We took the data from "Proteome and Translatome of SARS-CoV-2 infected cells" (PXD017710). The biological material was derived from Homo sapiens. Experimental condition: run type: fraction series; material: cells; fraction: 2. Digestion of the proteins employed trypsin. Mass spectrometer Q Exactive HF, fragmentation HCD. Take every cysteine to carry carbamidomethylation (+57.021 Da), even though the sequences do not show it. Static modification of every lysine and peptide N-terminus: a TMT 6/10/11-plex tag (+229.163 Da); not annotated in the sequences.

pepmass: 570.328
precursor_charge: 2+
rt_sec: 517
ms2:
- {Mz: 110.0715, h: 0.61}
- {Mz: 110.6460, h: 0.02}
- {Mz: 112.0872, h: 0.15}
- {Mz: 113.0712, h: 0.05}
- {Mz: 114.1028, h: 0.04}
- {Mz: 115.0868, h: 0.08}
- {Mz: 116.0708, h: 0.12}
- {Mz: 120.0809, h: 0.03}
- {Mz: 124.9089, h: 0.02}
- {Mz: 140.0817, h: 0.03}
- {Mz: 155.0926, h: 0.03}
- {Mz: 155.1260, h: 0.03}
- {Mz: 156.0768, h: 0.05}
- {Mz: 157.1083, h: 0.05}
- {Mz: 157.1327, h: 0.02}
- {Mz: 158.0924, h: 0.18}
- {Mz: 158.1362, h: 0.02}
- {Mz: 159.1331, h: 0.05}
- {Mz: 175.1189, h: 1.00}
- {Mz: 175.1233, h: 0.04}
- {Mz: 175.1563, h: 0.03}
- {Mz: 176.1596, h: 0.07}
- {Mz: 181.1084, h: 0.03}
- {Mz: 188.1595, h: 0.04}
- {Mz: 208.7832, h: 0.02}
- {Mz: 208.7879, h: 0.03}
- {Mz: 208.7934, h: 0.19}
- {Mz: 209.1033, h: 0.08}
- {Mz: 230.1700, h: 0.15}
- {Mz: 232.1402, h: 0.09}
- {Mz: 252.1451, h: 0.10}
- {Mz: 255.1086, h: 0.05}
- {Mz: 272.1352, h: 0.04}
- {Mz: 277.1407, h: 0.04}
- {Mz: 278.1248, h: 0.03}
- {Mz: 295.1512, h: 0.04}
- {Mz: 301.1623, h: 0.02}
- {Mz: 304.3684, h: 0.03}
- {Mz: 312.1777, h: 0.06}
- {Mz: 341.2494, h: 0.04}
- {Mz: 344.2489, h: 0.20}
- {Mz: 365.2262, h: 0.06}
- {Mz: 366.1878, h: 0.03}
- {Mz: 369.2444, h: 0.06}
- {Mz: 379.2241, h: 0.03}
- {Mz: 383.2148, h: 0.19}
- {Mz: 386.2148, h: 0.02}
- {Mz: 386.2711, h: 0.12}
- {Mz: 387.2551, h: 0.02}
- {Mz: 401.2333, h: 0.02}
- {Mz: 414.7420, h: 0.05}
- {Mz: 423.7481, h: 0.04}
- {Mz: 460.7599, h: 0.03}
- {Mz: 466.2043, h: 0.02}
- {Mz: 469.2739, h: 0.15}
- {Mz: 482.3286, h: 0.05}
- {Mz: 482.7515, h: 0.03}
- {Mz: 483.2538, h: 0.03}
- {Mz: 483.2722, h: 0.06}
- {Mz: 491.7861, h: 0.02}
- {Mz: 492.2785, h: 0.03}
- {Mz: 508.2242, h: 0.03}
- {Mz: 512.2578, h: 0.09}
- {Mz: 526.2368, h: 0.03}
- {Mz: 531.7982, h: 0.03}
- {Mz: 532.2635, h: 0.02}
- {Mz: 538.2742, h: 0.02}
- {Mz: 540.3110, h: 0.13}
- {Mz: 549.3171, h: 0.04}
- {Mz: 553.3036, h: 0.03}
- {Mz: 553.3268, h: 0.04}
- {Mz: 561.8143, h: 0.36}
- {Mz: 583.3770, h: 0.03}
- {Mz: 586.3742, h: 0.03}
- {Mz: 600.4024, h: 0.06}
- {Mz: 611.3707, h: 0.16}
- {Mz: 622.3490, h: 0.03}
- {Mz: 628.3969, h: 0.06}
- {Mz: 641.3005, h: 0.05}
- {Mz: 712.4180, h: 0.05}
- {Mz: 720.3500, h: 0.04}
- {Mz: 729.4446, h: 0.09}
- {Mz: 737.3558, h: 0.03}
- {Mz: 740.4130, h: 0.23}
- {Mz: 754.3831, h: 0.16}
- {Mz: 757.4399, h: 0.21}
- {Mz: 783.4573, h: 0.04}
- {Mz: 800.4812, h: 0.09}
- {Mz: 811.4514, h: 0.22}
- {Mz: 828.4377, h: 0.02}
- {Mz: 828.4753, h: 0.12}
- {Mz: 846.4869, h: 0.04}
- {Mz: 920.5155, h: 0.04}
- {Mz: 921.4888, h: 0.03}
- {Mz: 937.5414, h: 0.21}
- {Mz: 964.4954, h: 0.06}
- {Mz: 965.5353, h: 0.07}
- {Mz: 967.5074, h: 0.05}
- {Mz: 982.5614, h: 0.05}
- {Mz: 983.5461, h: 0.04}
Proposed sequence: RLEEAHR - 0.99
Modifications: only the fixed ones | Chemical formula: C45[13C]4H83N16[15N]O14 | Calculated monoisotopic mass: 1138.6410 Da | Cleavages seen: 6 of 6 | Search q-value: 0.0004 | From protein: Spectrin beta chain, non-erythrocytic 1 (SPTBN1, Q01082) | Location: 1587-1593 | Organism: Homo sapiens | Measured neutral mass: 1138.641 Da | Residues the ladder does not order: none
Assignments: 110.0715 [Imm-H], 112.0872 [Imm-R-NH3], 157.1083 [y(1)-H2O], 158.0924 [y(1)-NH3], 175.1189 [y(1)], 181.1084 [int(AH-CO)], 209.1033 [int(AH)], 230.1700 [intact tag], 295.1512 [y(2)-NH3], 312.1777 [y(2)], 366.1878 [y(3)-NH3], 379.2241 [b(4)²⁺], 383.2148 [y(3)], 386.2711 [b(1)], 414.7420 [b(5)²⁺], 482.3286 [b(2)-NH3], 483.2722 [b(6)²⁺], 512.2578 [y(4)], 561.8143 [parent-NH3²⁺], 600.4024 [a(3)], 611.3707 [b(3)-NH3], 628.3969 [b(3)], 641.3005 [y(5)], 729.4446 [a(4)], 737.3558 [y(6)-NH3], 740.4130 [b(4)-NH3], 754.3831 [y(6)], 757.4399 [b(4)], 800.4812 [a(5)], 811.4514 [b(5)-NH3], 828.4753 [b(5)], 937.5414 [a(6)], 965.5353 [b(6)]